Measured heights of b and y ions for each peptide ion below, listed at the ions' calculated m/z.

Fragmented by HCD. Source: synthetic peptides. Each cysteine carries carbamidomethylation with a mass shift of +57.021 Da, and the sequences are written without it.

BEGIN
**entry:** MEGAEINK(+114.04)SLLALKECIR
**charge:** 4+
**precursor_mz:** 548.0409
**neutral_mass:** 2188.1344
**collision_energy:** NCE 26
175.119 (10) <y1>
261.090 (220) <b2>
318.112 (20) <b3>
353.189 (20) <y5^2>
389.149 (20) <b4>
409.731 (20) <y6^2>
445.250 (60) <y7^2>
448.234 (20) <y3>
482.282 (30) <y11^3>
494.232 (20) <b8^2>
501.792 (110) <y8^2>
518.192 (40) <b5>
520.296 (80) <y12^3>
557.991 (80) <y13^3>
558.334 (170) <y9^2>
577.276 (70) <y4>
601.005 (60) <y14^3>
601.850 (310) <y10^2>
624.684 (90) <y15^3>
631.276 (30) <b6>
643.691 (1000) <y16^3>
686.350 (10) <b12^2>
686.705 (450) <y17^3>
705.371 (60) <y5>
722.919 (90) <y11^2>
745.319 (10) <b7>
779.940 (180) <y12^2>
818.455 (30) <y6>
836.482 (100) <y13^2>
889.492 (30) <y7>
901.004 (50) <y14^2>
1002.576 (10) <y8>
END

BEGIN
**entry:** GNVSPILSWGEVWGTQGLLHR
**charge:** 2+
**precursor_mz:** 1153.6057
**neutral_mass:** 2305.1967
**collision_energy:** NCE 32
172.072 (290) <b2>
175.119 (230) <y1>
271.140 (300) <b3>
312.178 (190) <y2>
358.172 (230) <b4>
425.262 (140) <y3>
455.225 (110) <b5>
538.346 (30) <y4>
568.309 (160) <b6>
595.367 (190) <y5>
676.857 (30) <y12^2>
681.393 (200) <b7>
723.426 (130) <y6>
768.425 (90) <b8>
769.897 (50) <y13^2>
813.413 (90) <y14^2>
824.474 (100) <y7>
869.955 (100) <y15^2>
881.495 (580) <y8>
954.504 (50) <b9>
975.023 (300) <y17^2>
1018.539 (120) <y18^2>
1067.574 (700) <y9>
1140.568 (30) <b11>
1166.643 (370) <y10>
1295.686 (220) <y11>
1352.707 (1000) <y12>
1538.786 (510) <y13>
1625.818 (900) <y14>
1738.902 (380) <y15>
1851.986 (40) <y16>
1949.039 (290) <y17>
END

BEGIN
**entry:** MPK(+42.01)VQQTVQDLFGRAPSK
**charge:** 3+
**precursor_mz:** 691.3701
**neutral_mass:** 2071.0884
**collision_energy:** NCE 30
147.113 (377) <y1>
234.145 (76) <y2>
313.670 (38) <b5^2>
331.198 (208) <y3>
377.699 (208) <b6^2>
381.716 (94) <y7^2>
399.206 (812) <b3>
402.235 (57) <y4>
428.223 (340) <b7^2>
438.259 (264) <y8^2>
495.772 (76) <y9^2>
498.274 (359) <b4>
559.801 (340) <y10^2>
609.336 (302) <y11^2>
615.357 (830) <y6>
626.333 (283) <b5>
659.859 (208) <y12^2>
723.889 (151) <y13^2>
754.392 (302) <b6>
762.426 (906) <y7>
787.918 (566) <y14^2>
837.452 (1000) <y15^2>
855.439 (302) <b7>
871.456 (151) <b15^2>
875.510 (377) <y8>
922.505 (453) <y16^2>
954.508 (264) <b8>
971.031 (774) <y17^2>
990.537 (623) <y9>
1118.595 (680) <y10>
1197.593 (208) <b10>
1217.664 (76) <y11>
END